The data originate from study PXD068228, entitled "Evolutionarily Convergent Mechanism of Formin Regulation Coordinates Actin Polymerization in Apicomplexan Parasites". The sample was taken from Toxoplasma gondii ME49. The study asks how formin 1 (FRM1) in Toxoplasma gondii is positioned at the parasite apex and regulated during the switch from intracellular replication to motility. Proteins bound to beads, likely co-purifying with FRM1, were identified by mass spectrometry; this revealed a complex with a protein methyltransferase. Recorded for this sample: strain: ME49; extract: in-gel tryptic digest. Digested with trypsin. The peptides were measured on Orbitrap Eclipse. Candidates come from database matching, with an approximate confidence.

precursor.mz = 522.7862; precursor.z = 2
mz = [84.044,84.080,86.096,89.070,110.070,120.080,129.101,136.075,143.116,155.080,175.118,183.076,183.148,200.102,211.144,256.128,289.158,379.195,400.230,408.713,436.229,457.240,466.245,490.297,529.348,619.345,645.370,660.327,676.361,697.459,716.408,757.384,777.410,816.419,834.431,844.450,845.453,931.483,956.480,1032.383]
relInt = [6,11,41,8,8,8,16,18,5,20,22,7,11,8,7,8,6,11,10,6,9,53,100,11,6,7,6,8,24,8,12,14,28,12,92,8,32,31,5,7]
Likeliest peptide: LPGTGETTIR, high
Formula: C44H77N13O16 | Precursor error: -3.1 ppm | Intensity explained: 67% | Cleavages seen: 7 of 9 | Organism: Toxoplasma gondii | Observed mass: 1043.558 Da
Ions assigned:
175.118  y1
490.297  y4
619.345  y5
676.361  y6
777.410  y7
834.431  y8
931.483  y9
466.245  y9 2+
211.144  b2
816.419  y8-H2O
408.713  y8-H2O 2+
457.240  y9-H2O 2+
183.148  a2
155.080  int. PG
256.128  int. PGT
84.044  imm. E-H2O
86.096  imm. L/I